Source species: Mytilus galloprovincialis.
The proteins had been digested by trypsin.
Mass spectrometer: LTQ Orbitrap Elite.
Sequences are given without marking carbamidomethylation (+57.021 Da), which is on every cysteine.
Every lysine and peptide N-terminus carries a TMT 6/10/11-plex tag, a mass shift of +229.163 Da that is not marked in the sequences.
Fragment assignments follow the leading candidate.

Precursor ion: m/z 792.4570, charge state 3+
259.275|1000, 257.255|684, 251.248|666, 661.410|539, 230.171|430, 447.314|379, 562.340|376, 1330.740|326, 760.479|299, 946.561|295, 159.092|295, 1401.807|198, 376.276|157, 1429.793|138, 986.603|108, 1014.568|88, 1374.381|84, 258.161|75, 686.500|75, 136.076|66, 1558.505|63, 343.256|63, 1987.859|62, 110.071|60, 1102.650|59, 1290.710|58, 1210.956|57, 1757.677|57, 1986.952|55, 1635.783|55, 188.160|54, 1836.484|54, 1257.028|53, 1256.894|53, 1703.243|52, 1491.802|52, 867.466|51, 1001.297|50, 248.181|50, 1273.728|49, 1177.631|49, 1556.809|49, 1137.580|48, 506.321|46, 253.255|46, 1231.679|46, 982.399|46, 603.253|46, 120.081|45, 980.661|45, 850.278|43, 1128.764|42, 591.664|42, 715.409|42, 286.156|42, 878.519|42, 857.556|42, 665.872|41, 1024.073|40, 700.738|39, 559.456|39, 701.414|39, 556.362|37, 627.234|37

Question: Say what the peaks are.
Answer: y1 at 376.28, y2 at 447.31, y3 at 562.34, y4 at 661.41, y5 at 760.48, y6 at 946.56, y8 at 1102.65, y9 at 1231.68, y15²⁺ at 1024.07, b2 at 686.50, b5 at 986.60, b8 at 1273.73, b9 at 1330.74, b9²⁺ at 665.87, b10 at 1429.79, b10²⁺ at 715.41, a10 at 1401.81, W immonium at 159.09, cleaved tag at 230.17

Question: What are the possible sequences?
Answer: VKANDGTEGVWVVDAK - 0.99

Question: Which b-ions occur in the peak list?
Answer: b2, b5, b8, b9 and b10.

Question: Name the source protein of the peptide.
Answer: Sterol carrier protein 2 (MGAL_10B089767, A0A8B6FV39), residues 457 to 472.

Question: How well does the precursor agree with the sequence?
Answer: That is an error of +1.1 ppm, since the calculated m/z is 792.4561.